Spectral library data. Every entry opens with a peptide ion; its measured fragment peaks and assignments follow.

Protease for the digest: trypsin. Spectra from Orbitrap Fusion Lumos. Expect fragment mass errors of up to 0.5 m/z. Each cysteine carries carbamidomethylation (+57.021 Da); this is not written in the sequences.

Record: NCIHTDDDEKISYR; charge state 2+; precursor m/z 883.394
110.08/43.8 (imm H),
132.06/32.8,
133.14/6.4,
158.16/5.7 (y1-NH3),
175.22/11.8 (y1),
184.09/6.8,
187.90/6.1,
195.06/6.2,
211.04/5.5,
223.14/16.6,
234.20/6.1,
239.15/9.8,
246.08/10.0,
275.11/100.0 (b2),
276.06/11.6,
279.06/19.0,
280.09/16.7,
297.21/31.8,
338.06/11.0 (y2),
343.25/8.3,
345.21/5.8,
353.14/5.7,
354.18/6.6,
371.01/6.0 (b3-NH3),
388.28/31.2 (b3),
389.42/9.8 (b3 iso1),
425.29/17.3 (y3),
435.85/5.8,
439.08/6.4,
469.20/9.9,
497.22/8.4 (a4),
498.01/7.8,
525.04/11.7 (b4),
526.19/17.1,
538.33/5.4 (y4),
539.27/6.9,
576.24/9.8,
627.09/5.5,
643.26/6.5,
666.30/21.7 (y5),
667.50/22.3,
681.37/52.0,
685.69/6.9,
686.82/5.9,
690.30/44.5 (y11++),
717.13/5.3,
737.78/6.5,
746.84/11.0,
768.10/7.9,
768.71/12.0,
778.42/9.0 (y6-NH3),
792.44/12.5,
795.48/25.3 (y6),
796.36/50.0 (b13++),
806.69/8.4,
826.75/11.4 (y13++),
839.13/12.3,
857.33/9.1,
858.30/7.8,
874.83/35.9 (prec-H2O++),
875.51/13.6,
910.39/26.0 (y7),
912.29/6.9,
1025.05/9.6
Confidence: 99%